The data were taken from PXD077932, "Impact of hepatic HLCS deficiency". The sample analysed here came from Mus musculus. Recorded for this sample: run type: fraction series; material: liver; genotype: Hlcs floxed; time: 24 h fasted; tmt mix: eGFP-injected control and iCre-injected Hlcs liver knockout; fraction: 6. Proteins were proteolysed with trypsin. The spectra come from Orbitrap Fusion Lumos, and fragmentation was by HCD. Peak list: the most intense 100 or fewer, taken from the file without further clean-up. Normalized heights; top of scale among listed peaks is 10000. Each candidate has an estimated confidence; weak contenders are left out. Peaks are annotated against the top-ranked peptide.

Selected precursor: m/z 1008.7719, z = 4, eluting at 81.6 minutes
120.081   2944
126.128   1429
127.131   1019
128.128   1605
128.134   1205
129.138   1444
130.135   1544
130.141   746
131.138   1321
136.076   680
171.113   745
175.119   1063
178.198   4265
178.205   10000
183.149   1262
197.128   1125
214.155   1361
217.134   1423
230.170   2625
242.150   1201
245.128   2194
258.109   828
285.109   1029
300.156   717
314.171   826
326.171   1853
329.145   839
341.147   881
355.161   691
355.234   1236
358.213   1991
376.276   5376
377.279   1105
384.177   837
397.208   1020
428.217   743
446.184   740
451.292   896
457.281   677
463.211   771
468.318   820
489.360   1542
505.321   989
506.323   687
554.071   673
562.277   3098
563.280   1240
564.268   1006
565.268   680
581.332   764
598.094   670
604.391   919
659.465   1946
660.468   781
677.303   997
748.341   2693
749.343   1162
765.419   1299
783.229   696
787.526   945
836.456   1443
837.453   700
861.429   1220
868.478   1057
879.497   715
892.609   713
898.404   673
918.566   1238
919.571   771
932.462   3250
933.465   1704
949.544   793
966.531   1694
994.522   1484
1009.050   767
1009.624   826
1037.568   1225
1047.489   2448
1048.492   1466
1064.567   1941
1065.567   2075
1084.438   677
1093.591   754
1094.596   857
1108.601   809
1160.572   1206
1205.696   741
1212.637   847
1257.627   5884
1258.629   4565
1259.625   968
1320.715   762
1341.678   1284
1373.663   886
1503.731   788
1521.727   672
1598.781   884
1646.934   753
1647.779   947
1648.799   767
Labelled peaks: 175.119: y1; 463.211: y3; 562.277: y4; 677.303: y5; 748.341: y6; 861.429: y7; 932.462: y8; 1047.489: y9; 1160.572: y10; 1257.627: y11; 1647.779: y15; 242.150: b2; 355.234: b3; 468.318: b4; 868.478: b8; 446.184: y3-NH3; 451.292: b4-NH3; 994.522: b10-H2O; 1093.591: b11-H2O; 214.155: a2; 258.109: int. AEG; 300.156: int. LDA; 314.171: int. LAE; 326.171: int. DPL; 358.213: int. PFL; 397.208: int. PLDA; 457.281: int. VPFL; 581.332: int. PLDAIA; 120.081: imm. F; 126.128: reporter; 127.131: reporter; 128.128: reporter; 128.134: reporter; 129.138: reporter; 130.135: reporter; 130.141: reporter; 131.138: reporter; 563.280: y4+i; 749.343: y6+i; 933.465: y8+i; 1048.492: y9+i; 1094.596: b11-H2O+i; 1258.629: y11+i; 1259.625: y11+2i
ID: QIILAEAEGSVPFLVSATSGTTVLGAFDPLDAIADVC[Carbamidomethyl]QR - probable
Molecular formula: C178H287N45O59S | Monoisotopic mass: 4031.0561 Da | Precursor error: +0.6 ppm | Explained intensity: 47% | Bonds covered: 15 of 38 | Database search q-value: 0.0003 | From protein: Cysteine sulfinic acid decarboxylase (Csad, Q9DBE0) | Position in protein: 227-265 | Precursor neutral mass: 4031.058 Da | Order not shown by the fragments: Q1-I2, A5-E8, G9-L24, G25-D28, C37-Q38